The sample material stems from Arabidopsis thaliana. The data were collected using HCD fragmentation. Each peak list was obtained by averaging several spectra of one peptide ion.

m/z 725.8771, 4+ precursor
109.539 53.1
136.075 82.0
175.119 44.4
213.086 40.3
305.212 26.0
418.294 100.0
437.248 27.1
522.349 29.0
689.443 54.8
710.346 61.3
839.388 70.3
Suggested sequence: [iTRAQ8plex]-ILTGLTDSQLENLDMIEGSEYVR (highly likely)
Share of listed intensity explained: 79%; Bonds covered: 6 of 22; Source protein: Protein AIG2 B (AIG2B, Q9MBH2); Order not fixed by the main ion series: L2-G4, L5-I16, G18-E20, Y21-V22
Assigned peaks:
136.075 → imm Y
175.119 → y1
305.212 → intact tag
418.294 → b1
437.248 → y3
689.443 → b4
710.346 → y6
839.388 → y7